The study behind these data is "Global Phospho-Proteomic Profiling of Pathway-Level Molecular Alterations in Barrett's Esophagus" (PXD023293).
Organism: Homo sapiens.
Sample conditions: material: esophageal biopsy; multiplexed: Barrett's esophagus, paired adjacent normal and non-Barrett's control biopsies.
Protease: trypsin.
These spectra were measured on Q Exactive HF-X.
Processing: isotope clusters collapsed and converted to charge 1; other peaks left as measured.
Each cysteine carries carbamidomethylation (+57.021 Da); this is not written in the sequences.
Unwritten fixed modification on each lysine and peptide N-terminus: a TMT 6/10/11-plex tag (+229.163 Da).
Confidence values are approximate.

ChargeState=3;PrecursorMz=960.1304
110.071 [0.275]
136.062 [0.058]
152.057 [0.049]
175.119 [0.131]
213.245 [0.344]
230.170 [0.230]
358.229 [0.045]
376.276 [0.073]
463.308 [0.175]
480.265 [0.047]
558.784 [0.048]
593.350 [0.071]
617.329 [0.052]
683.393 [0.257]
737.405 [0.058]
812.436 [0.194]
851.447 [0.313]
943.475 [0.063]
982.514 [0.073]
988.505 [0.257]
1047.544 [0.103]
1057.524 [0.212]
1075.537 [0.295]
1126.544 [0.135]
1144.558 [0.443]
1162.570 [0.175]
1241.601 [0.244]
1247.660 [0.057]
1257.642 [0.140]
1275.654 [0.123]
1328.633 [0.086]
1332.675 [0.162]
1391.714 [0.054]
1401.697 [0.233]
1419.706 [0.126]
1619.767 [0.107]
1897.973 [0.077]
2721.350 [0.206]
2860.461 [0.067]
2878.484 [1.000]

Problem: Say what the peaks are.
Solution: y1 (376.28) | y2 (463.31) | y4 (683.39) | y5 (812.44) | y6 (943.48) | y7 (1057.52) | y8 (1144.56) | y9 (1241.60) | y10 (1328.63) | b2 (480.27) | b3 (593.35) | b5 (737.41) | b6 (851.45) | b7 (988.51) | b8 (1075.54) | b9 (1162.57) | b10 (1275.65) | b11 (1332.68) | b12 (1419.71) | y8-H2O (1126.54) | b10-H2O (1257.64) | b12-H2O (1401.70) | b14-H2O (1619.77) | a8 (1047.54) | a10 (1247.66) | a12 (1391.71) | imm. H (110.07) | intact tag (230.17)

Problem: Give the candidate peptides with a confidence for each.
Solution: SYIGSNHSSLGSMSPSNMEGYSK [99%]